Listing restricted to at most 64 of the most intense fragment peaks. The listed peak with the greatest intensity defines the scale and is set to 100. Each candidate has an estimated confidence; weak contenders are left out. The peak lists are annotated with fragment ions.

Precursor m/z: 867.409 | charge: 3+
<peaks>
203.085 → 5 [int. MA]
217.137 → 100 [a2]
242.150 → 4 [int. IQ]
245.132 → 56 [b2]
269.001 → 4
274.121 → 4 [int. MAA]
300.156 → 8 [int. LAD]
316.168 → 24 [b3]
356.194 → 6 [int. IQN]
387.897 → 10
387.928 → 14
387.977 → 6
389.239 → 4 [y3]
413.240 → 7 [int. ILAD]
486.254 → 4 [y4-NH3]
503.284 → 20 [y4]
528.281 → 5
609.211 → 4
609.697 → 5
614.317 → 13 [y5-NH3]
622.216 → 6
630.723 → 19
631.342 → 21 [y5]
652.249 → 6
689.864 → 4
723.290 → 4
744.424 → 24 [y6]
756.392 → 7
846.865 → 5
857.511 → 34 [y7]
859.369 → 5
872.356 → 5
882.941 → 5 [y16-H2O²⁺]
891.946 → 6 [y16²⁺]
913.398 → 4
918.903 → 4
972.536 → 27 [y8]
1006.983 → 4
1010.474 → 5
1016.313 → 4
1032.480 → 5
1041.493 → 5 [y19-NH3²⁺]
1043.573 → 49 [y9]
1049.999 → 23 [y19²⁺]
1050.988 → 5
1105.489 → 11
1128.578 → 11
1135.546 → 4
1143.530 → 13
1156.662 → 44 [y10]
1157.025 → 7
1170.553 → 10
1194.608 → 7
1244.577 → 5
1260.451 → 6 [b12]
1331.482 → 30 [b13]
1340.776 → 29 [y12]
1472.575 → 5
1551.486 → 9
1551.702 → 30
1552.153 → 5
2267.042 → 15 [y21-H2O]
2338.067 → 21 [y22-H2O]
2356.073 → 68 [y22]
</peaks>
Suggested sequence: IMAADSNDSTTDAILADIIQNLEK with a calcium ion in place of two protons (+37.947 Da); the site is not settled (prob. 0.90)
Precursor neutral mass: 2599.205 Da

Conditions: Recorded for this sample: organism: Treponema phagedenis; material: cell pellet. Digestion of the proteins employed trypsin. The spectra were recorded on Q Exactive.